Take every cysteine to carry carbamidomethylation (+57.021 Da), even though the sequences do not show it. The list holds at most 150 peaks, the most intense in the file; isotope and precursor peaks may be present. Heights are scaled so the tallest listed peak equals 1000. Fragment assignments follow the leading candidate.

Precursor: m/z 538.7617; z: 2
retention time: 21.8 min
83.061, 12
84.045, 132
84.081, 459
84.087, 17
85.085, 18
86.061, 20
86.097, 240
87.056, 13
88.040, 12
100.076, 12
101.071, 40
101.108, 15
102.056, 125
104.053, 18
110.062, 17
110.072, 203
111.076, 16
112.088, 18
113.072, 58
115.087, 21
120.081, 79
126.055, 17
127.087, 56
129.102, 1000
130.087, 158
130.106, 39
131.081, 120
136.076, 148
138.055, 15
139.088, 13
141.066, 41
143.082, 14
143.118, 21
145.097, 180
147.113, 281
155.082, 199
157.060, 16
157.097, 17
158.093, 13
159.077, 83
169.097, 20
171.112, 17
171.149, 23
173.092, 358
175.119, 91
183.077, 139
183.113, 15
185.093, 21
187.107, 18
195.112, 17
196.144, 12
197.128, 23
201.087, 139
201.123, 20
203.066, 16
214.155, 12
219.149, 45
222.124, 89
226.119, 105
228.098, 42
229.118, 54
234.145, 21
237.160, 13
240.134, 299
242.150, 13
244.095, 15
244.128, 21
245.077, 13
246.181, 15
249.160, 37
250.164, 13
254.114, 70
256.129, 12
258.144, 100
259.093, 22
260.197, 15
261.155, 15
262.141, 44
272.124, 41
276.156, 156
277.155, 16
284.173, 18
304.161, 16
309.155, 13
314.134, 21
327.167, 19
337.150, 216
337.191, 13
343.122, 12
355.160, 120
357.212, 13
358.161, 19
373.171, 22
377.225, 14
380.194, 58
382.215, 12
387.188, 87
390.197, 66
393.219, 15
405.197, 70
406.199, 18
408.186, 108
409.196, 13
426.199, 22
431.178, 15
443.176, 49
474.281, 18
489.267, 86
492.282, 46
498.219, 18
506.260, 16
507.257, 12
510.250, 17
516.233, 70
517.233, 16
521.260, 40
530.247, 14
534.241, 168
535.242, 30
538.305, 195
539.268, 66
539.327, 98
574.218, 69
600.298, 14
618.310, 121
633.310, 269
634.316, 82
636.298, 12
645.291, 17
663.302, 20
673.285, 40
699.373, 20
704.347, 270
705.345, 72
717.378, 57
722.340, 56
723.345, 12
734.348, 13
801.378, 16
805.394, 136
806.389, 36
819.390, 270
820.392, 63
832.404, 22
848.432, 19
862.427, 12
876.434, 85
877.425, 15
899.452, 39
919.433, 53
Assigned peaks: 147.113 [y1]; 276.156 [y2]; 405.197 [y3]; 534.241 [y4]; 633.310 [y5]; 704.347 [y6]; 805.394 [y7]; 876.434 [y8]; 201.087 [b2]; 272.124 [b3]; 373.171 [b4]; 129.102 [y1-H2O]; 130.087 [y1-NH3]; 258.144 [y2-H2O]; 387.188 [y3-H2O]; 516.233 [y4-H2O]; 183.077 [b2-H2O]; 254.114 [b3-H2O]; 355.160 [b4-H2O]; 426.199 [b5-H2O]; 102.056 [a1]; 173.092 [a2]; 244.128 [a3]; 530.247 [precursor-NH3++]; 358.161 [int. VEQ(deam)]; 84.045 [imm E-H2O]; 84.081 [imm K-NH3]; 101.108 [imm K]; 85.085 [imm K-NH3 iso1]; 130.106 [y1-H2O iso1]; 406.199 [y3 iso1]; 517.233 [y4-H2O iso1]; 535.242 [y4 iso1]; 634.316 [y5 iso1]; 705.345 [y6 iso1]
Matches:
* EAATAVEQ(deam)EK	99%
Modifications: deamidation on Q8
Share of listed intensity explained: 48%
Bonds covered: 8 of 9
Source protein: BAG family molecular chaperone regulator 2 (BAG2, O95816)
Species: Homo sapiens
Measured neutral mass: 1075.509 Da

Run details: Taxon: Homo sapiens. Enzyme: trypsin. Precursors were fragmented using HCD.